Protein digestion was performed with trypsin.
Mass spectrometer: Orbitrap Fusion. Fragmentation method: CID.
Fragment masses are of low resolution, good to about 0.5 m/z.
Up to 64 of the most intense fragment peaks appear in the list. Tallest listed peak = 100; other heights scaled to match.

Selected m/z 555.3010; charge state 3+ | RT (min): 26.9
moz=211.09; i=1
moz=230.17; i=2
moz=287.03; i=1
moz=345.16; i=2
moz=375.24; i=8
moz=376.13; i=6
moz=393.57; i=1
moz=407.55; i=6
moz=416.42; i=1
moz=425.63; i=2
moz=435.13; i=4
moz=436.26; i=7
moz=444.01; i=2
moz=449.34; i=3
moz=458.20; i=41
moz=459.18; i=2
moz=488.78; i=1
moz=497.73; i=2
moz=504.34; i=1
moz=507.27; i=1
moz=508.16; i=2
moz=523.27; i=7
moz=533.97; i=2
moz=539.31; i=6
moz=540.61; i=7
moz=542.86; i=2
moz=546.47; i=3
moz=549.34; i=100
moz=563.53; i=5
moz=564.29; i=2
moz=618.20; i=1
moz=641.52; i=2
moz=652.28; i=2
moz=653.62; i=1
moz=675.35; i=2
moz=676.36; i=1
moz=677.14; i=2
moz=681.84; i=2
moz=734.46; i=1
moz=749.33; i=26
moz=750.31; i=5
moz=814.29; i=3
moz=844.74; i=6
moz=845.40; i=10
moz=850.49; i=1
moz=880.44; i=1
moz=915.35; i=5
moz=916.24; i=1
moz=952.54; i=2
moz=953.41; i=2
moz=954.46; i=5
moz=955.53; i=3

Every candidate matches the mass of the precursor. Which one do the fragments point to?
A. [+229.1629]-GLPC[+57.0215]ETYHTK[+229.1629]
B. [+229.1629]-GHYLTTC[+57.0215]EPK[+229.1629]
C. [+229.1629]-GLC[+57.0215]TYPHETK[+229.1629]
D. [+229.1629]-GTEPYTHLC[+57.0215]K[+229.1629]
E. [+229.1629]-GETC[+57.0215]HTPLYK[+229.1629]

Option E, [+229.1629]-GETC[+57.0215]HTPLYK[+229.1629]. Tally of matched b and y ions: 4 for A, 3 for B, 2 for C, 5 for D and 15 for E.

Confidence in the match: 99%
Assignments: y4 2+ = 375.24 | b5 2+ = 407.55 | y5 2+ = 425.63 | b6 2+ = 458.20 | y2 = 539.31 | parent-H2O 3+ = 549.34 | b8 2+ = 563.53 | b4 = 677.14 | y4 = 749.33 | y4 isotope = 750.31 | b5 = 814.29 | b6 = 915.35 | b6 isotope = 916.24